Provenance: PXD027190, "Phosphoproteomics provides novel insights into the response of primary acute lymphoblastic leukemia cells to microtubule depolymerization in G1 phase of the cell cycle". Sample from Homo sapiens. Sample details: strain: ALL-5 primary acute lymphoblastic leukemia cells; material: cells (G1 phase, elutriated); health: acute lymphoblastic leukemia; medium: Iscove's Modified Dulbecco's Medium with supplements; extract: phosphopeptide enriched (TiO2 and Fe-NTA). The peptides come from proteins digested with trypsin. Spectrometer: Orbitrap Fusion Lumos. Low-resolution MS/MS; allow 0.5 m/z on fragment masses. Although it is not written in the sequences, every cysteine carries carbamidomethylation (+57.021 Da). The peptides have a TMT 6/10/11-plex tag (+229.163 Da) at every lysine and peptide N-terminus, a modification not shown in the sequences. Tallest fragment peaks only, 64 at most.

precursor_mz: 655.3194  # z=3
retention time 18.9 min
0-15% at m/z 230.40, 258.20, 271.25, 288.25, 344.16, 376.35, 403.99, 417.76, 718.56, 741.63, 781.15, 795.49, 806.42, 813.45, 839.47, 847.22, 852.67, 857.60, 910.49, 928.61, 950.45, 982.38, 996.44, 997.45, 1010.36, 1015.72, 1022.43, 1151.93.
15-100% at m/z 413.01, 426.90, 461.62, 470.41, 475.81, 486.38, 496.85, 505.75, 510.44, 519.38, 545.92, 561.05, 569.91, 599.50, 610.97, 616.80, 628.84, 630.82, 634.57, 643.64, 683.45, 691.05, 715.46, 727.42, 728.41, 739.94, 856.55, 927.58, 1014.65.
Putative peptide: NS[Phospho]TGSGHSAQELPTIR [more likely than not]; NSTGS[Phospho]GHSAQELPTIR [less likely]; NST[Phospho]GSGHSAQELPTIR [less likely]
The doubt is over which residue is modified.
Protein match: Unconventional prefoldin RPB5 interactor 1 (URI1, O94763) | Taxon: Homo sapiens | Precursor neutral mass: 1962.936 Da
Peaks accounted for (best match):
y2	288.25
b1	344.16
b7-H3PO4++	426.90
b8-H3PO4++	470.41
b7++	475.81
y4	486.38
b9-H3PO4++	505.75
b8-H2O++	510.44
b8++	519.38
b9-H2O++	545.92
b10-H3PO4++	569.91
y5	599.50
b11-H3PO4++	634.57
b11++	683.45
b12-H3PO4++	691.05
b6-H3PO4	715.46
y14-H2O++	718.56
y14++	727.42
y6	728.41
b6-H2O	795.49
b6	813.45
y7	856.55
y7 isotope	857.60
y8-NH3	910.49
y8	927.58
y8 isotope	928.61
b7	950.45
y9	1014.65
y9 isotope	1015.72